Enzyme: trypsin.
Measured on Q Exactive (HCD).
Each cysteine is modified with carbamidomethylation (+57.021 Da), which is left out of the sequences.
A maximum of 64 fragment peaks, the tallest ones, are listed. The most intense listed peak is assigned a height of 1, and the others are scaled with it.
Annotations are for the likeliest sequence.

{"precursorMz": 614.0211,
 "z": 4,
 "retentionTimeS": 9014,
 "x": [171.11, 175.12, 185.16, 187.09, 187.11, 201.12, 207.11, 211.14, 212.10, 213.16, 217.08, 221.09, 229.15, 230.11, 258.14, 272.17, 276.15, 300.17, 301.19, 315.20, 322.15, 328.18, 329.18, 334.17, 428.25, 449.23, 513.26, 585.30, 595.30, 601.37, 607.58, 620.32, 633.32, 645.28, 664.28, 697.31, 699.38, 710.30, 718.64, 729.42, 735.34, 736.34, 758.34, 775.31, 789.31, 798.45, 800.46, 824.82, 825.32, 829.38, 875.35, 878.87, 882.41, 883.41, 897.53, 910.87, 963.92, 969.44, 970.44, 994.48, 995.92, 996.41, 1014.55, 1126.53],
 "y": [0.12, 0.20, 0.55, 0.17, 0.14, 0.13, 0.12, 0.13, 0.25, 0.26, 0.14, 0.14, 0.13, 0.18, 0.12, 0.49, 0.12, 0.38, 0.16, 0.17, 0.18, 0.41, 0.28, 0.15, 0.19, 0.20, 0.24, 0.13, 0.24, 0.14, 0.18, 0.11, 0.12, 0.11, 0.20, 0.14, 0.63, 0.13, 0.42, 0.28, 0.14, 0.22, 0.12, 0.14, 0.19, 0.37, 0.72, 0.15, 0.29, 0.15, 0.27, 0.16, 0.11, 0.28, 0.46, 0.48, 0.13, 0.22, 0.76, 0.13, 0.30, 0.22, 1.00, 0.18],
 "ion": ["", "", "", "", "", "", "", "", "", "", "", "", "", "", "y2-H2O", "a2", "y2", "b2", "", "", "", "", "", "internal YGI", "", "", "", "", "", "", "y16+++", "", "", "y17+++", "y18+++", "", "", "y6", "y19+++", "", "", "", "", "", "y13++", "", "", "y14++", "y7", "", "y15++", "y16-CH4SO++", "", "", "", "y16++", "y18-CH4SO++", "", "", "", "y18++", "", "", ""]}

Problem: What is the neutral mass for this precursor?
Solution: Using (m/z − 1.00728) × 4, the mass is 2452.055 Da.

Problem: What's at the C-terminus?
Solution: It is lysine (K).

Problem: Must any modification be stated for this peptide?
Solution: Yes. Reportable: oxidation on M17.

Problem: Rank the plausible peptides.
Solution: IWYGIATAHDFESHDGM(+15.99)TEEK
Assignment confidence: high, 99%
Probable second peptide in the scan: LVDVAQDVIVR [z=2] - y1 175.12, b2 213.16, b3 328.18, y5 601.37, y6 729.42, y7 800.46, y9 1014.55